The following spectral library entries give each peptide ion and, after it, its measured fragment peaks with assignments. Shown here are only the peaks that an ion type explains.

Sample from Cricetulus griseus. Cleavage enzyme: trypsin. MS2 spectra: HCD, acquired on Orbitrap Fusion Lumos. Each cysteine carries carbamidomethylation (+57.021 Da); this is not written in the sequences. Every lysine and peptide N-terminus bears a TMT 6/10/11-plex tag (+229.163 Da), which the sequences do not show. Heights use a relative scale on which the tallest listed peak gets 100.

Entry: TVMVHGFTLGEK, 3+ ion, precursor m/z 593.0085
[120.081, 5] immonium F
[195.088, 9] internal-HG
[230.171, 41] whole tag
[331.219, 7] b(1)
[376.277, 26] y(1)
[399.231, 33] b(5)^2
[425.194, 3] internal-MVHG
[427.742, 42] b(6)^2
[430.287, 24] b(2)
[501.277, 4] b(7)^2
[505.320, 12] y(2)
[533.333, 5] a(3)
[542.795, 17] b(8)-18^2
[561.328, 80] b(3)
[562.340, 51] y(3)
[632.401, 15] a(4)
[660.396, 100] b(4)
[675.425, 23] y(4)
[776.472, 21] y(5)
[797.455, 4] b(5)
[854.477, 3] b(6)
[923.541, 9] y(6)
[980.562, 18] y(7)
Estimated probability: 99%

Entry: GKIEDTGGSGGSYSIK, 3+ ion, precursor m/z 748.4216
[136.076, 14] immonium Y
[230.170, 100] whole tag
[376.276, 77] y(1)
[443.791, 19] b(4)^2
[489.360, 26] y(2)
[501.305, 87] b(5)^2
[551.829, 9] b(6)^2
[576.391, 48] y(3)
[580.339, 12] b(7)^2
[608.850, 13] b(8)^2
[644.449, 10] b(2)
[652.366, 13] b(9)^2
[680.876, 16] b(10)^2
[709.387, 22] b(11)^2
[739.454, 21] y(4)
[742.417, 10] precursor-18^3
[743.898, 12] b(12)-18^2
[752.902, 21] b(12)^2
[826.486, 10] y(5)
[868.945, 14] b(14)-18^2
[877.950, 9] b(14)^2
[883.507, 11] y(6)
[940.528, 16] y(7)
[1001.600, 24] b(5)
[1027.559, 10] y(8)
[1141.601, 14] y(10)
[1242.649, 25] y(11)
Estimated probability: 99%